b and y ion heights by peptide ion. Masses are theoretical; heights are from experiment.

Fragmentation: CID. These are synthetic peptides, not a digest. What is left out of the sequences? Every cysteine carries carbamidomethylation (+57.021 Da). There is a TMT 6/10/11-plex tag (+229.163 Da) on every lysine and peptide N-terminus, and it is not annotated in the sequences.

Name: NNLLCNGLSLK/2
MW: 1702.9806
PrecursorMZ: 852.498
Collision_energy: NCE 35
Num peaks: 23
344.21 12 b1
376.28 52 y1
430.77 7 y6++
458.26 32 b2
489.36 21 y2
510.79 1 y7++
571.34 47 b3
576.39 47 y3
680.89 2 y10++
684.42 59 b4
689.48 9 y4
746.50 29 y5
844.45 100 b5
860.54 17 y6
958.50 19 b6
1015.52 12 b7
1020.57 57 y7
1128.60 27 b8
1133.66 42 y8
1215.64 14 b9
1246.74 11 y9
1328.72 20 b10
1360.78 12 y10

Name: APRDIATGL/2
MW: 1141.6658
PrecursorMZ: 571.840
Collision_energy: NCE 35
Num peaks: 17
189.12 4 y2
290.17 7 y3
301.21 20 b1
335.20 100 b4++
391.74 7 b5++
398.26 2 b2
427.26 11 b6++
474.29 4 y5
477.78 21 b7++
506.29 21 b8++
554.36 12 b3
669.39 14 b4
782.47 4 b5
842.47 34 y8
853.51 9 b6
954.56 4 b7
1011.58 2 b8

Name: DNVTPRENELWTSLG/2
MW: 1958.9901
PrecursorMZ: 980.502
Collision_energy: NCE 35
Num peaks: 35
345.20 24 b1
377.20 1 y4
459.24 16 b2
521.28 3 b7++
558.31 20 b3
563.28 2 y5
578.30 6 b8++
642.82 47 b9++
651.33 3 y11++
659.36 35 b4
676.37 3 y6
699.36 37 b10++
701.85 1 y12++
751.39 3 y13++
756.41 5 b5
792.40 100 b11++
805.41 3 y7
808.41 4 y14++
842.93 77 b12++
886.44 90 b13++
912.51 10 b6
919.45 13 y8
942.99 61 b14++
1041.55 9 b7
1048.49 1 y9
1155.60 5 b8
1204.60 3 y10
1284.64 16 b9
1301.65 40 y11
1397.72 22 b10
1402.70 23 y12
1501.76 7 y13
1583.80 13 b11
1615.81 29 y14
1684.85 2 b12

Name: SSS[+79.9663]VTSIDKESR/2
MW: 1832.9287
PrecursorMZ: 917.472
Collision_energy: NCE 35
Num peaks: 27
262.15 2 y2
317.20 1 b1
391.19 2 y3
404.23 2 b2
488.78 2 y6++
571.23 1 b3
632.36 2 y9++
670.30 4 b4
715.86 2 y10++
722.38 2 b9++
748.45 100 y4
759.37 5 y11++
771.35 4 b5
786.90 3 b10++
830.42 10 b11++
858.38 5 b6
863.48 20 y5
971.46 3 b7
976.56 8 y6
1063.59 13 y7
1086.49 47 b8
1164.64 13 y8
1263.71 12 y9
1443.75 2 b9
1517.74 2 y11
1572.79 6 b10
1659.82 1 b11

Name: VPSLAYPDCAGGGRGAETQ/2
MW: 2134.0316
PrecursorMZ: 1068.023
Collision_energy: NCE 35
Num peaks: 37
329.24 24 b1
426.29 1 b2
513.32 4 b3
532.23 5 y11++
626.41 16 b4
638.27 2 y13++
661.33 2 y6
697.44 28 b5
718.35 2 y7
719.80 4 y14++
755.32 1 y15++
775.37 4 y8
811.86 2 y16++
815.91 18 b14++
832.39 17 y9
844.42 2 b15++
860.51 42 b6
879.94 6 b16++
903.43 24 y10
944.46 34 b17++
957.56 4 b7
994.99 21 b18++
1063.46 3 y11
1072.59 16 b8
1178.49 4 y12
1232.62 3 b9
1275.54 68 y13
1303.66 4 b10
1360.68 2 b11
1417.70 2 b12
1438.60 24 y14
1474.72 2 b13
1509.64 16 y15
1622.72 2 y16
1709.75 2 y17
1806.81 100 y18
1887.92 2 b17

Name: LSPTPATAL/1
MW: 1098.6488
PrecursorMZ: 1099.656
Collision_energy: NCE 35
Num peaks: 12
343.25 11 b1
430.29 36 b2
472.28 26 y5
527.34 3 b3
573.32 2 y6
628.39 82 b4
670.38 17 y7
725.44 1 b5
757.41 30 y8
796.48 41 b6
897.52 64 b7
968.56 100 b8

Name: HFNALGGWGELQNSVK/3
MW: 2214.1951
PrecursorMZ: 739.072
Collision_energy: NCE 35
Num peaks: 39
350.19 4 b4++
367.23 3 b1
376.28 72 y1
402.74 3 y5++
406.73 2 b5++
435.25 2 b6++
459.28 6 y6++
463.76 5 b7++
475.34 47 y2
514.30 2 b2
552.32 4 y8++
556.80 12 b8++
562.38 39 y3
585.31 20 b9++
628.34 4 b3
649.83 61 b10++
673.87 7 y10++
676.42 64 y4
699.38 38 b4
702.38 10 y11++
706.37 100 b11++
758.92 4 y12++
770.40 54 b12++
794.44 2 y13++
804.48 33 y5
812.46 17 b5
827.42 56 b13++
869.48 10 b6
870.94 74 b14++
917.56 15 y6
920.47 40 b15++
924.99 1 y15++
926.50 14 b7
1046.60 5 y7
1103.63 8 y8
1112.58 11 b8
1169.61 3 b9
1298.65 7 b10
1411.73 6 b11

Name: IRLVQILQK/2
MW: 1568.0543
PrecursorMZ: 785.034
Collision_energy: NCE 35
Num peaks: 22
343.25 100 b1
376.28 45 y1
420.29 4 b5++
429.78 2 y5++
476.83 4 b6++
499.36 13 b2
504.33 28 y2
533.37 4 b7++
597.40 11 b8++
612.44 4 b3
613.91 6 y8++
617.42 38 y3
711.51 13 b4
730.50 21 y4
839.57 15 b5
858.56 19 y5
952.65 17 b6
957.63 17 y6
1065.73 26 b7
1070.71 28 y7
1193.79 34 b8
1226.81 4 y8

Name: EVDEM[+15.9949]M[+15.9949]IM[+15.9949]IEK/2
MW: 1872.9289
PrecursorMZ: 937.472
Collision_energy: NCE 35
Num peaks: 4
376.28 25 y1
573.31 100 b3
702.35 25 b4
1301.64 25 y8

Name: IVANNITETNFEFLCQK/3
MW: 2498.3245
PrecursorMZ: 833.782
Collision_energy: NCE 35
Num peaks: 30
343.25 6 b1
376.28 51 y1
389.23 2 y4++
442.32 8 b2
462.76 4 y5++
504.33 31 y2
513.36 4 b3
527.28 6 y6++
600.82 4 y7++
627.40 8 b4
657.84 6 y8++
664.36 100 y3
708.36 8 y9++
741.45 14 b5
772.88 4 y10++
777.45 53 y4
823.41 2 y11++
854.53 47 b6
924.52 39 y5
955.58 14 b7
1029.51 2 y15++
1053.56 24 y6
1079.05 4 y16++
1084.62 29 b8
1185.67 10 b9
1200.63 6 y7
1299.71 8 b10
1446.78 4 b11
1575.82 6 b12
1722.89 2 b13

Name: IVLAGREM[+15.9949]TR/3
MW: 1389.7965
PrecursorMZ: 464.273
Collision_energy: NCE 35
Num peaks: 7
420.29 67 b6++
484.81 67 b7++
552.24 33 y4
555.41 100 b3
558.33 33 b8++
608.85 33 b9++
626.44 33 b4

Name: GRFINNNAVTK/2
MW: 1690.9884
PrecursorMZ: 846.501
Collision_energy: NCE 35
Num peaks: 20
376.28 100 y1
443.29 8 b2
477.32 62 y2
523.29 15 b7++
558.81 15 b8++
576.39 23 y3
647.43 46 y4
658.87 31 b10++
703.45 15 b4
761.47 31 y5
817.49 62 b5
875.51 15 y6
931.53 23 b6
989.56 15 y7
1045.57 31 b7
1102.64 15 y8
1116.61 15 b8
1215.68 46 b9
1249.71 38 y9
1316.73 46 b10